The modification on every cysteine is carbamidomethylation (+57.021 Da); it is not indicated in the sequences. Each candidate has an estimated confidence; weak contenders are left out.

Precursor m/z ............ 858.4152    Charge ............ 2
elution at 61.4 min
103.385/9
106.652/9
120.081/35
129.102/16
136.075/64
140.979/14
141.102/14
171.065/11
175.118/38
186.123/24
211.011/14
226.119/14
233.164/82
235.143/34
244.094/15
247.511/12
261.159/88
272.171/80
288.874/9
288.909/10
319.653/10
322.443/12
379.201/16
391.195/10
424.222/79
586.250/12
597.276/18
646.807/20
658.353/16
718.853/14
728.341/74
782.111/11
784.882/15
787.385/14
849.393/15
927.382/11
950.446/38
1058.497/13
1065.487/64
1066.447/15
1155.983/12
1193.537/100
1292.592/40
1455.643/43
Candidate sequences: {"FIYVQDYEEKEPR": 0.99}
Monoisotopic mass: 1714.8203 Da
Share of listed intensity explained: 71%
Protein: Guanosine nucleotide diphosphate dissociation inhibitor (AXG93_4620s1770, A0A176VYM0)
Species: Marchantia polymorpha
Specificity: one end was not made by the enzyme
Annotated peaks:
175.118 → y1
272.171 → y2
658.353 → y5
787.385 → y6
950.446 → y7
1065.487 → y8
1193.537 → y9
597.276 → y9^2
1292.592 → y10
646.807 → y10^2
728.341 → y11^2
784.882 → y12^2
261.159 → b2
424.222 → b3
1058.497 → b8
233.164 → a2
244.094 → internal QD
391.195 → internal YVQ
120.081 → F immonium
136.075 → Y immonium

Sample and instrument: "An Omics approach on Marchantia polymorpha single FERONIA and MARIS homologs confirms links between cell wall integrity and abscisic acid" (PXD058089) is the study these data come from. Species sampled: Marchantia polymorpha. Proteins were cut into peptides with trypsin. Spectra were acquired by HCD fragmentation; the instrument was Q Exactive Plus.